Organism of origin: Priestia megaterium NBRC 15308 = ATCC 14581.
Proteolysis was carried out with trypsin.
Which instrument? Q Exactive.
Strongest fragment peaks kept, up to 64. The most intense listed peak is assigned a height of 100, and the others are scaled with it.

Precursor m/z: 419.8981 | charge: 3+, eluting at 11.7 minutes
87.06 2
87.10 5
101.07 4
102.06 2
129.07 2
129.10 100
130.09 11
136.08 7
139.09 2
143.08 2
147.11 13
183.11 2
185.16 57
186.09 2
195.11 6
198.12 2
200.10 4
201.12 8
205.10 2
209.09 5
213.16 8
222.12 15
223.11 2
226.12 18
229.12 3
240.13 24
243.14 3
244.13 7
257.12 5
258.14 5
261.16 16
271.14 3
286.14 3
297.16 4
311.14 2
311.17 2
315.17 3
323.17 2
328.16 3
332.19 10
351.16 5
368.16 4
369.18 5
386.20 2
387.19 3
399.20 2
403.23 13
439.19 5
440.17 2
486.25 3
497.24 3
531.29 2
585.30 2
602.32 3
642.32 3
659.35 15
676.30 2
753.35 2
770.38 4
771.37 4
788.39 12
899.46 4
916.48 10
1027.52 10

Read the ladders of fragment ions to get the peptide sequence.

The 3+ precursor at m/z 419.8981 corresponds to a neutral mass of 1256.672 Da.

The y series is read from the C-terminus and starts from water plus a proton (19.018):
y1 147.11: +128.09 = K
y2 261.16: +114.05 = N
y3 332.19: +71.03 = A
y4 403.23: +71.04 = A
y5 531.29: +128.06 = Q
y6 602.32: +71.03 = A
y7 659.35: +57.03 = G
y8 788.39: +129.04 = E
y9 916.48: +128.09 = K
Subtracting the last y ion from MH+: 341.20 = an unread stretch

Together the steps give (341.20 Da)KEGAQAANK, with each open stretch written as its mass.

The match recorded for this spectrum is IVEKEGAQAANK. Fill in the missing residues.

IVE weighs 341.195, for the gap of 341.20.
Whole peptide: calculated 1256.672 Da, measured 1256.672.

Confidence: 0.99
Explained peaks: immonium N (87.06), immonium Q (101.07), immonium E (102.06), GA internal (129.07), y1-H2O (129.10), y1-NH3 (130.09), AA internal (143.08), y1 (147.11), a2 (185.16), AN internal (186.09), AQ internal (200.10), VE-CO internal (201.12), b2 (213.16), VE internal (229.12), EK-H2O internal (240.13), y2-H2O (243.14), y2-NH3 (244.13), GAQ internal (257.12), EK internal (258.14), y2 (261.16), AQA internal (271.14), y3-NH3 (315.17), GAQA internal (328.16), y3 (332.19), EKE-H2O internal (369.18), y4-NH3 (386.20), EKE internal (387.19), y4 (403.23), VEKE internal (486.25), y5 (531.29), y6-NH3 (585.30), y6 (602.32), y7-NH3 (642.32), y7 (659.35), y8-H2O (770.38), y8-NH3 (771.37), y8 (788.39), y9-NH3 (899.46), y9 (916.48), y10-H2O (1027.52)